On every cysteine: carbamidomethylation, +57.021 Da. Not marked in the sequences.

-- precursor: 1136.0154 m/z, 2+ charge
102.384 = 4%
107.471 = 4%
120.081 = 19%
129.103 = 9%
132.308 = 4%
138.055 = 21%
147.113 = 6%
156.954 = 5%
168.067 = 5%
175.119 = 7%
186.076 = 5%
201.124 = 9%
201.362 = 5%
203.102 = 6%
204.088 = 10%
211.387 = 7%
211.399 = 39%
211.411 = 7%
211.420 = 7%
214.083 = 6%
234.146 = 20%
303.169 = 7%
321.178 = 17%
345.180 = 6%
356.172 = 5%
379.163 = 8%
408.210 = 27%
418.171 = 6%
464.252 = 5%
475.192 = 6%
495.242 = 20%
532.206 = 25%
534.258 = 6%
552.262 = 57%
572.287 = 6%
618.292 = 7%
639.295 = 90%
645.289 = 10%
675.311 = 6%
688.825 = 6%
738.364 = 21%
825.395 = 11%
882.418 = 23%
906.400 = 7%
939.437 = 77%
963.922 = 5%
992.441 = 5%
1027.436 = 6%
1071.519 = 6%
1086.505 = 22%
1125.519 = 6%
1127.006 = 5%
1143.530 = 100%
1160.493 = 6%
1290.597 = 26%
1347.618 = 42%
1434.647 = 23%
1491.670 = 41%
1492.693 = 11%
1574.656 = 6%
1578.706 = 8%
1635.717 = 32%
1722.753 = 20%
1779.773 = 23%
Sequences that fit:
* LSSGFGSGSGSGFGFGGSVSGSSSSK 0.99
Molecular formula: C95H143N27O38
Intensity explained: 77%
Precursor neutral mass: 2270.016 Da
Assignments: 120.08 immonium F, 129.10 y1-H2O, 147.11 y1, 201.12 b2, 234.15 y2, 303.17 y3-H2O, 321.18 y3, 345.18 b4, 379.16 internal SSGF, 408.21 y4, 495.24 y5, 534.26 y6-H2O, 552.26 y6, 618.29 b7-H2O, 639.30 y7, 675.31 b8-H2O, 738.36 y8, 825.40 y9, 882.42 y10, 906.40 b11-H2O, 939.44 y11, 963.92 y22^2+, 992.44 y23^2+, 1027.44 y24-NH3^2+, 1086.51 y12, 1125.52 y13-H2O, 1127.01 precursor-H2O^2+, 1143.53 y13, 1290.60 y14, 1347.62 y15, 1434.65 y16, 1491.67 y17, 1578.71 y18, 1635.72 y19, 1722.75 y20, 1779.77 y21

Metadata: Species sampled: Homo sapiens. Conditions of this sample: material: stimulated saliva; extract: LysC and trypsin digest; method: nano-LC C18 reversed phase, Q Exactive HF, top12 DDA HCD. Acquired with HCD fragmentation.